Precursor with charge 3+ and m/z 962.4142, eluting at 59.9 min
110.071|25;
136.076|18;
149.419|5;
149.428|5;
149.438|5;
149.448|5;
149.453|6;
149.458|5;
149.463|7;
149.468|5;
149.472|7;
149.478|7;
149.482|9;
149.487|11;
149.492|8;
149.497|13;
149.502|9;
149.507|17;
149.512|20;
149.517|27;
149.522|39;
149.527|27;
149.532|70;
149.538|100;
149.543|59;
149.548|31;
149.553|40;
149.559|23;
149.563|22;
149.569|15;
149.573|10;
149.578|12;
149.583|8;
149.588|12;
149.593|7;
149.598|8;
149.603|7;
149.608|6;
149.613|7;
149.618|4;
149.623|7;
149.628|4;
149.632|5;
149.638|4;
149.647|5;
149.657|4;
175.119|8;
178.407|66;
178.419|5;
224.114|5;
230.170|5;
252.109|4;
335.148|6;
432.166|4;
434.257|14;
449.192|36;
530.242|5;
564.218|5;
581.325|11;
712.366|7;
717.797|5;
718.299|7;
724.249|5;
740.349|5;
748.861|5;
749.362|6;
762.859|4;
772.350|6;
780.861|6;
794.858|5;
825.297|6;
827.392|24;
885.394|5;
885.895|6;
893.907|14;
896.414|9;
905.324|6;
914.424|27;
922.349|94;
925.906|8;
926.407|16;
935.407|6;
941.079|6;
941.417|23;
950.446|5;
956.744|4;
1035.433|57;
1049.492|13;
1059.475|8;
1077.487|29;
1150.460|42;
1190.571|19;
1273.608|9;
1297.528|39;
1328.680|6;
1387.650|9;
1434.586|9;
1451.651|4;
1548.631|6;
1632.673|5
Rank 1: (+304.21)-EFMDSYLM(+15.99)NHFDLPTC(+57.02)DNC(+57.02)R
P(correct): 99%
Other possibilities: none close
PTMs: a TMTpro tag on the N-terminus, oxidation on M8, carbamidomethylation on C16 and carbamidomethylation on C19
Monoisotopic mass: 2884.2249 Da
Precursor mass error: -1.4 ppm
Matched intensity: 40%
Cleavages seen: 19 of 19
Source protein: DNA repair protein complementing XP-A cells (XPA, P23025)
Precursor neutral mass: 2884.221 Da
Residues whose order the peaks leave open: none
Fragment annotation: 922.349 (y(7)), 1035.433 (y(8)), 1150.460 (y(9)), 1297.528 (y(10)), 449.192 (y(3)), 1077.487 (b(6)), 914.424 (b(5)), 110.071 (imm(H)), 827.392 (b(4)), 1190.571 (b(7)), 136.076 (imm(Y)), 926.407 (b(12)^2 iso1), 434.257 (b(1)), 1049.492 (a(6)), 581.325 (b(2)), 1273.608 (b(8)-64), 1387.650 (b(9)-64), 896.414 (b(5)-18), 1434.586 (y(11)), 175.119 (y(1)), 1059.475 (b(6)-18), 925.906 (b(12)^2), 712.366 (b(3)), 718.299 (y(11)^2 iso1), 1548.631 (y(12)), 335.148 (y(2)), 905.324 (y(7)-17), 825.297 (y(6)), 941.079 (parent-64^3), 564.218 (y(4)), 717.797 (y(11)^2), 724.249 (y(5)), 794.858 (b(10)^2), 432.166 (y(3)-17), 1451.651 (b(9)), 956.744 (parent-17^3)

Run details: The sample analysed here came from Homo sapiens. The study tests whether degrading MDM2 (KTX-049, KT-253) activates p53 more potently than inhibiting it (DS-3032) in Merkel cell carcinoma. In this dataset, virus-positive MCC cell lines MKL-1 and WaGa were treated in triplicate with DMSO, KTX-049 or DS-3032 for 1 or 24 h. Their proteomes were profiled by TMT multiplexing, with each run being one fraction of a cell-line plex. Protease for the digest: trypsin. The measurements used Orbitrap Fusion Lumos as the mass spectrometer and HCD for fragmentation.